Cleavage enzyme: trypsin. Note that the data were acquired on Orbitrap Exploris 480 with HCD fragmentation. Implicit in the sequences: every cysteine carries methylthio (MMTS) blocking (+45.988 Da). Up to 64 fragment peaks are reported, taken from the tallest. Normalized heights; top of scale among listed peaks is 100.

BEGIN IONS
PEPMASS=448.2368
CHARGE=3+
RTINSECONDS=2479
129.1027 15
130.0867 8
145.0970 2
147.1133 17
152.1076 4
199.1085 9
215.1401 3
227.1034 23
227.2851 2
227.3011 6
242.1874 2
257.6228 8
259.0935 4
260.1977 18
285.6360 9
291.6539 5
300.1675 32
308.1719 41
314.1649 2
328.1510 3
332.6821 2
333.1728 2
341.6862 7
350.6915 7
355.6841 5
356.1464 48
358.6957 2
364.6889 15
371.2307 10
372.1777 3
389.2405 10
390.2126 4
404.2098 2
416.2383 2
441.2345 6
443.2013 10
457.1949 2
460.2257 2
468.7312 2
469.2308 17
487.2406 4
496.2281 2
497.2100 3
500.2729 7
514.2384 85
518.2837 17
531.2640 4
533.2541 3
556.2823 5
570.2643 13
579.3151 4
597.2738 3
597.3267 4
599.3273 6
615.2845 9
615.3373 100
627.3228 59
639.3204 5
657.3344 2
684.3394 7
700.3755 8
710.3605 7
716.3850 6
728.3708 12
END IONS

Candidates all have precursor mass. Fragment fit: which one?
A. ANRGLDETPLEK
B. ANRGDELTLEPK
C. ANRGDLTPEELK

C; ANRGDLTPEELK. Looking at matched b and y ions, we get 7 for A, 4 for B and 15 for C.

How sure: 99%
Ion assignments: 129.10 is y1-H2O, 130.09 is y1-NH3, 147.11 is y1, 199.11 is int. TP, 215.14 is int. LT, 227.10 is int. PE, 242.19 is y2-H2O, 257.62 is b5 2+, 259.09 is int. EE, 260.20 is y2, 308.17 is y5 2+, 314.16 is b6 2+, 328.15 is int. TPE, 355.68 is b7-H2O 2+, 356.15 is int. PEE, 358.70 is y6 2+, 364.69 is b7 2+, 371.23 is y3-H2O, 372.18 is int. EEL, 389.24 is y3, 404.21 is b8-H2O 2+, 441.23 is int. LTPE, 443.20 is int. NRGD, 457.19 is int. TPEE, 468.73 is b9-H2O 2+, 469.23 is int. PEEL, 496.23 is b5-H2O, 497.21 is b5-NH3, 500.27 is y4-H2O, 514.24 is b5, 518.28 is y4, 533.25 is b10-H2O 2+, 579.32 is y10 2+, 597.33 is y5-H2O, 599.33 is a6, 615.34 is y5, 627.32 is b6, 700.38 is a7, 710.36 is b7-H2O, 716.39 is y6, 728.37 is b7